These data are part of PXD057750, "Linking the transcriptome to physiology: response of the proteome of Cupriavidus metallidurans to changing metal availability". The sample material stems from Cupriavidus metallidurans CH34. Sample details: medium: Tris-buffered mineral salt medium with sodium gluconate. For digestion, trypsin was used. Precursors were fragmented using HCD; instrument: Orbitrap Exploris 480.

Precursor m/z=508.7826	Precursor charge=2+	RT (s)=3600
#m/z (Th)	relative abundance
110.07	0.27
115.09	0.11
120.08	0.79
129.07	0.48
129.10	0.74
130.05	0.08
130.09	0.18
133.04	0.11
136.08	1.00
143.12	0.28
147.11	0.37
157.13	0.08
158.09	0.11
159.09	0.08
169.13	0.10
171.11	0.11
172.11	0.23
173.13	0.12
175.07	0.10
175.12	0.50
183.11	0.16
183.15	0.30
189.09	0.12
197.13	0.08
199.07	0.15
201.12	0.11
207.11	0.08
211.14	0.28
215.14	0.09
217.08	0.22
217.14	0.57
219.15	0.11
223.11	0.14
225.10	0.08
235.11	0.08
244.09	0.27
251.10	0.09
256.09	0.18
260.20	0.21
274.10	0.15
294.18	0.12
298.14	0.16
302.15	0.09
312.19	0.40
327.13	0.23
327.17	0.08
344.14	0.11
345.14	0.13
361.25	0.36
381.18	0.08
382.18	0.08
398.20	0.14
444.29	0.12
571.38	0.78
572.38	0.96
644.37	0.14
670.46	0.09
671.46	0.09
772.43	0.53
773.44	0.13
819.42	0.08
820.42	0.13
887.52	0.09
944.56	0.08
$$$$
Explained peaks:
175.12 → y1 +R
294.18 → y5++
644.37 → y6 +G
772.43 → y8 +GA
302.15 → b3 +MIG
158.09 → y1-NH3
217.14 → a2
Proposed sequence: MIGAGVDVVR
P(correct): 0.90
Alternatives: nothing close
Modifications: none
Chemical formula: C43H77N13O13S
Monoisotopic mass: 1015.5485 Da
Error: +2.2 ppm
Intensity explained: 14%
Backbone bonds with an ion: 5 of 9
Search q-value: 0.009
Protein: Pyruvate kinase (pykA1, Q1LR38)
Protein positions: 24-33
Order not shown by the fragments: M1-I2, V6-V9
Probable co-eluting peptide: AGDTVPITLK [z=2] - b2 129.07, y1 147.11, b3 244.09, y2 260.20, b4 345.14, y3 361.25, y5 571.38